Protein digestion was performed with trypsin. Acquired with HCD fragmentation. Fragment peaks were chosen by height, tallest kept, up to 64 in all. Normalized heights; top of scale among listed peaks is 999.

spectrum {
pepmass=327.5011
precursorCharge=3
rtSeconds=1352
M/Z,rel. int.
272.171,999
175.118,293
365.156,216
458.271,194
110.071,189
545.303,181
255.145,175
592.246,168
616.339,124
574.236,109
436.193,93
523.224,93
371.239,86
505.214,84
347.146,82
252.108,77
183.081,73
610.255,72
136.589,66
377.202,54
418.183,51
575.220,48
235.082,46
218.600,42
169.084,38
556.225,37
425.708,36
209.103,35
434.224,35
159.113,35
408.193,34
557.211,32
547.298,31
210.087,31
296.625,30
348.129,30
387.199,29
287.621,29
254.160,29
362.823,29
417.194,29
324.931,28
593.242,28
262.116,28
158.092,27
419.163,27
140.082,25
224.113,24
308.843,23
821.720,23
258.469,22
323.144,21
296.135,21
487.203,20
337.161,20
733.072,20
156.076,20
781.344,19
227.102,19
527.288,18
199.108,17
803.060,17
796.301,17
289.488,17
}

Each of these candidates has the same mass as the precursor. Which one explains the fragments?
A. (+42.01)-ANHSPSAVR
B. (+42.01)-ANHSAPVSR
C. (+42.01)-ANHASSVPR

Option C, (+42.01)-ANHASSVPR. The number of matched b and y ions is 6 for A, 9 for B and 16 for C.

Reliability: secure
Peak labels: 272.171 y2, 175.118 y1, 365.156 b3, 458.271 y4, 110.071 imm. H, 545.303 y5, 255.145 y2-NH3, 592.246 b6-H2O, 616.339 y6, 436.193 b4, 523.224 b5, 371.239 y3, 505.214 b5-H2O, 347.146 b3-H2O, 252.108 internal NH, 183.081 b3^2, 610.255 b6, 136.589 y2^2, 377.202 y7^2, 418.183 b4-H2O, 218.600 b4^2, 425.708 y8-NH3^2, 209.103 internal HA, 434.224 y8^2, 210.087 b2-H2O, 296.625 b6-H2O^2, 348.129 b3-NH3, 254.160 y2-H2O, 262.116 b5^2, 158.092 y1-NH3, 419.163 b4-NH3, 224.113 internal NH-CO, 323.144 internal NHA, 296.135 internal HAS, 337.161 a3, 527.288 y5-H2O